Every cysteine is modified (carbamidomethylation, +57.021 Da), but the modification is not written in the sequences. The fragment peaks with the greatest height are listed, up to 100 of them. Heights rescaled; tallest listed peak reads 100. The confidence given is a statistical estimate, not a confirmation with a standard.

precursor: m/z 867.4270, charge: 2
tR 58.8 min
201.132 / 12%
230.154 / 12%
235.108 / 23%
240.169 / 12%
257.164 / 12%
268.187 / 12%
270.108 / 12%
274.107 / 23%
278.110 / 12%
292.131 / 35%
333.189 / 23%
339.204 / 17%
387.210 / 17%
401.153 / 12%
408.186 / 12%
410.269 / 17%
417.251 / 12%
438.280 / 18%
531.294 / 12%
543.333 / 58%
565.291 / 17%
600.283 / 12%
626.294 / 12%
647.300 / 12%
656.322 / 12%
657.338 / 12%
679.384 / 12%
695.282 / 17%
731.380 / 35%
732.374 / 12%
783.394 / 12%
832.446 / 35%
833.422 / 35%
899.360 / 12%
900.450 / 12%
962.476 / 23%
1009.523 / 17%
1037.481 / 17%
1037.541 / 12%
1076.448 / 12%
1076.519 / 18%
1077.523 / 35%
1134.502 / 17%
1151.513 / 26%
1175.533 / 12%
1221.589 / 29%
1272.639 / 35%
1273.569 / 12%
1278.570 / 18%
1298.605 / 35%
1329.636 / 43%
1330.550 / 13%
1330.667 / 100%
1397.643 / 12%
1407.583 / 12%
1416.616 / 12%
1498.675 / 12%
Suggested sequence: FSGIGPVDETGMPIASR [99%]
Elemental formula: C75H120N20O25S | Monoisotopic mass: 1732.8454 Da | Mass error: -3.4 ppm | Measured neutral mass: 1732.839 Da
Explained peaks: 543.333 y5, 1329.636 y13, 731.380 y7, 832.446 y8, 1272.639 y12, 292.131 b3, 235.108 b2, 333.189 y3, 1076.519 y10, 387.210 b4-H2O, 656.322 y13-H2O^2, 657.338 y6-NH3

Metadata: The biological material was derived from Oncorhynchus mykiss. Rainbow trout were bath-exposed to Yersinia ruckeri biotype 1 (CSF007-82) or biotype 2 (A7959-11), or mock-exposed to sterile broth, and the posterior intestinal mucosa was sampled to profile proteome changes. Pools of three fish form three biological replicates per group; these runs are the information-dependent acquisition runs at 3 days post exposure. Sample details: material: posterior intestinal mucosa; treatment: mock exposure (sterile tryptic soya broth); time: 3 days post exposure; extract: FASP tryptic digest. The sample was digested using trypsin. The mass spectrometer was TripleTOF 5600.